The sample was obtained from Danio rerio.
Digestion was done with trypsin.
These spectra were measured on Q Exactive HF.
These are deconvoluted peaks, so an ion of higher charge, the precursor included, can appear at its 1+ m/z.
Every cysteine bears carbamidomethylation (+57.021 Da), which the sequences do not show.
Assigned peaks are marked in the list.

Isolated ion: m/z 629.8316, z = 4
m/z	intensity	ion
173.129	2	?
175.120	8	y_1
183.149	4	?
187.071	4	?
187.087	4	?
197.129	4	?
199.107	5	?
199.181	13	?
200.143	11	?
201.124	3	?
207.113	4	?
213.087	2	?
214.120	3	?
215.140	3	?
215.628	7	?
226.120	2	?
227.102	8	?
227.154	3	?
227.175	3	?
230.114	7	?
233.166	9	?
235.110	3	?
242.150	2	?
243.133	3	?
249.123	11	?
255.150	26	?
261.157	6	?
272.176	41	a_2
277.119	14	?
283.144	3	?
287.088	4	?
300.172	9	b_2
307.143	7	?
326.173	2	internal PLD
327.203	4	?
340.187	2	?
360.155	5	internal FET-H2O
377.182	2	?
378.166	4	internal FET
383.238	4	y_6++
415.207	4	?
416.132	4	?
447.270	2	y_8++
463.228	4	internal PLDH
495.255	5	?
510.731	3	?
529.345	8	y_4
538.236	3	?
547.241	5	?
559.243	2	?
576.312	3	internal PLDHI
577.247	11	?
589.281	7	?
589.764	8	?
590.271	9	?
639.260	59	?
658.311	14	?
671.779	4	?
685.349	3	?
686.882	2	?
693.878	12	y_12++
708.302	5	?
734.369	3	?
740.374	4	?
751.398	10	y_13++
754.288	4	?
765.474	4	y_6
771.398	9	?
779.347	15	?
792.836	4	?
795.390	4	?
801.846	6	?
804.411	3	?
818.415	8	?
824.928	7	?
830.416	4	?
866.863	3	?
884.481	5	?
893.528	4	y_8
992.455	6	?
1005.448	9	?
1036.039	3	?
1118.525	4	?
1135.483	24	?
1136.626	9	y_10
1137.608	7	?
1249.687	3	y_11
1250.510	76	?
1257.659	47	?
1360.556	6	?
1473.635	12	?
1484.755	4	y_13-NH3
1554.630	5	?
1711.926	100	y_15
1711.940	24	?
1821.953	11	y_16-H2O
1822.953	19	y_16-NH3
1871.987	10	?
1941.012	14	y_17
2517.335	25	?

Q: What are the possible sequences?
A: {"WLFETQPLDHINEGAHVQIIR": "near certain"}